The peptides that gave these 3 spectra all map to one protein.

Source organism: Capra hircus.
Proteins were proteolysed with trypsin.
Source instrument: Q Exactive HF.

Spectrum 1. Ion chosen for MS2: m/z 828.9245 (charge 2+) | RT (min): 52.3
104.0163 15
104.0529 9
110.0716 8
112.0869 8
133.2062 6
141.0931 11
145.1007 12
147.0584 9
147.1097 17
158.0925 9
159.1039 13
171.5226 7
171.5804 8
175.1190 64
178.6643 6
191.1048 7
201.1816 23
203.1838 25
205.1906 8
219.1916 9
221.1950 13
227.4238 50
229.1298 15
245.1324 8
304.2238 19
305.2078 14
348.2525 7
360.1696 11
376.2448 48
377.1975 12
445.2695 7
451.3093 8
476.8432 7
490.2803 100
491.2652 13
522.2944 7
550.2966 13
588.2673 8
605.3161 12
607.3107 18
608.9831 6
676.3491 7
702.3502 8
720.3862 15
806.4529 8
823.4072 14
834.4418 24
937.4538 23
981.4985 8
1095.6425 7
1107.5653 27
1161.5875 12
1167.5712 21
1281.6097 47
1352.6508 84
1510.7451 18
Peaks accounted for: 490.28: y4, 175.12: y1, 376.24: b1, 1281.61: y11, 1107.57: y10, 834.44: b5, 937.45: y8, 1167.57: b8, 607.31: b3, 229.13: y2-NH3, 823.41: y7, 550.30: b2, 377.20: y3, 605.32: y5, 360.17: y3-NH3, 158.09: y1-NH3, 104.05: imm. M, 806.45: a5, 981.50: b6, 245.13: LM internal, 112.09: imm. R-NH3, 522.29: a2, 348.25: a1, 676.35: y6
Sequence: (itraq8)-AC(pam)GLNFADLMAR
Match probability: 90%
Alternatives: none close

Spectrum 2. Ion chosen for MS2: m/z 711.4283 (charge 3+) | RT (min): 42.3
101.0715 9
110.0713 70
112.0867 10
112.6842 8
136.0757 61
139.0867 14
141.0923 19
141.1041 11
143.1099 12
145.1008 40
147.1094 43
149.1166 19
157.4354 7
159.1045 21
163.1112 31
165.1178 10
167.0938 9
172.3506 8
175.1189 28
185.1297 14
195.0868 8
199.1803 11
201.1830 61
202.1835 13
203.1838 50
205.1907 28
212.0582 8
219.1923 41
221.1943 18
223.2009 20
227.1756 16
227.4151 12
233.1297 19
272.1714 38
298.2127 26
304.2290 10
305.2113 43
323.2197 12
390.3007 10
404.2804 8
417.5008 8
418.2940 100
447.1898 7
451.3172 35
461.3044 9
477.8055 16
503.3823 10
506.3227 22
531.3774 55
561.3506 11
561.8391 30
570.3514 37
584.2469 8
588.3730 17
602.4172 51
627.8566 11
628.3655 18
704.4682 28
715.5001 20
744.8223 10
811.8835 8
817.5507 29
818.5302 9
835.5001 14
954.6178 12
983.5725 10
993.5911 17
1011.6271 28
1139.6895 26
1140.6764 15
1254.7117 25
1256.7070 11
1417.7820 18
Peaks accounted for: 418.29: b1, 110.07: imm. H, 136.08: imm. Y, 531.38: b2, 602.42: b3, 305.21: cleaved tag, 272.17: y2, 570.35: y7++, 561.84: y7-NH3++, 817.55: y4, 704.47: y3, 1011.63: y6, 175.12: y1, 1139.69: y7, 298.21: LAL internal, 1254.71: y8, 506.32: y6++, 715.50: b4, 1417.78: y9, 993.59: b6, 477.81: y5++, 185.13: LA internal, 954.62: y5, 627.86: y8++, 390.30: a1, 112.09: imm. R-NH3, 503.38: a2, 101.07: imm. Q, 167.09: GH-CO internal, 195.09: GH internal
Sequence: (itraq8)-LLALYN(deam)QGHIK(itraq8)PR
Match probability: 99%
Alternatives: none close

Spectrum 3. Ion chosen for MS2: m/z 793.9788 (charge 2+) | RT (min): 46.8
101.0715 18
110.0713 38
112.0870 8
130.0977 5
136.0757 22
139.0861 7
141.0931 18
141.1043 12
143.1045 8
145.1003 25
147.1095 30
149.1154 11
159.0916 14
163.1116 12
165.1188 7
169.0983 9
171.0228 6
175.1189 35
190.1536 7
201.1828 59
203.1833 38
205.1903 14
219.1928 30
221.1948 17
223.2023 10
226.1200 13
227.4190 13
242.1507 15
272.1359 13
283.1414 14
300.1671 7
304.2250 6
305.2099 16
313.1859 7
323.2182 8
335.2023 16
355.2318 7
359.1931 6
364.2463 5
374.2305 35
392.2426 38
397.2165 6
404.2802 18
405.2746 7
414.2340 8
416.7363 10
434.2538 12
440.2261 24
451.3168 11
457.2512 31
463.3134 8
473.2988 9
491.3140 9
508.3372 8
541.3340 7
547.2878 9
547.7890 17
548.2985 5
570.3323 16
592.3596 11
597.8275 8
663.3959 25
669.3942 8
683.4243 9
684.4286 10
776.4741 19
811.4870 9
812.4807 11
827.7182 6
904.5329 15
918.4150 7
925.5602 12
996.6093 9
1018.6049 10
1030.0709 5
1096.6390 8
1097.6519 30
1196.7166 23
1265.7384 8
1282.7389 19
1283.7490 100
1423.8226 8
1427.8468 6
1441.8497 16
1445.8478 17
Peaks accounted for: 392.24: b1, 175.12: y1, 457.25: y4, 663.40: b4, 440.23: y4-NH3, 776.47: b5, 101.07: imm. Q, 570.33: y5, 305.21: cleaved tag, 904.53: b6, 283.14: PAN internal, 272.14: y2-NH3, 592.36: b3, 473.30: b2-H2O, 811.49: y7, 491.31: b2, 683.42: y6, 414.23: TALQ internal, 1096.64: y10, 112.09: imm. R-NH3, 463.31: a2, 355.23: LQL internal, 313.19: ALQ internal, 364.25: a1
Sequence: (itraq8)-SVTALQLLPANR
Match probability: 99%
Alternatives: none close

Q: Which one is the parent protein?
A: Synaptic vesicle membrane protein VAT-1 homolog (VAT1, A0A452EGM8).

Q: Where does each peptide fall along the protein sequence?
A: ACGLNFADLMAR (94-105), SVTALQLLPANR (319-330), LLALYNQGHIKPR (354-366).

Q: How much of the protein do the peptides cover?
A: 9% (37 of 402 residues).